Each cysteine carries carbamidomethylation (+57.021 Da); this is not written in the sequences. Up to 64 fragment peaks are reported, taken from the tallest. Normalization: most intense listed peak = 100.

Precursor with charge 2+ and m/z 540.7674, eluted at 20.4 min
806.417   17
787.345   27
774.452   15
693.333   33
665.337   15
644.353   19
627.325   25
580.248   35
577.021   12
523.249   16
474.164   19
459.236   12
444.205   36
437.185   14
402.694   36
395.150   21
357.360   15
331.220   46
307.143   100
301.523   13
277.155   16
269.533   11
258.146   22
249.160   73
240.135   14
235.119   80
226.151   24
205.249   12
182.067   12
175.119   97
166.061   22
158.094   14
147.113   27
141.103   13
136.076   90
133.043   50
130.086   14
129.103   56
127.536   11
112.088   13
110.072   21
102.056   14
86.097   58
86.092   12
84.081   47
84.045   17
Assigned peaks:
175.119  y1 +R
331.220  y2 +R
644.353  y5 +PTD
402.694  y6++ +C
459.236  y7++ +L
277.155  b2 +YL
437.185  b3 +C
158.094  y1-NH3
627.325  y5-NH3
787.345  y6-NH3
249.160  a2
474.164  int. CPTD
86.097  immonium L/I
112.088  immonium R-NH3
133.043  immonium C(cam)
136.076  immonium Y
Hits:
- YLCPTDRR - 95%
PTMs: only the fixed ones
Theoretical neutral mass: 1079.5182 Da
Precursor error: +1.9 ppm
Cleavages seen: 5 of 7
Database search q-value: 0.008
Protein: MarR family transcriptional regulator (OGH68_18460, A0ABY6I8D1)
Location: 93-100
Taxon: Streptomyces peucetius
Precursor neutral mass: 1079.520 Da
Order not shown by the fragments: P4-D6

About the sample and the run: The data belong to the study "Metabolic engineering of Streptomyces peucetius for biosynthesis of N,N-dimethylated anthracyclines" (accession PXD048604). Sampled organism(s): Streptomyces peucetius subsp. caesius. The proteins were cleaved with trypsin. The instrument in this experiment was Q Exactive HF; ions were fragmented by HCD.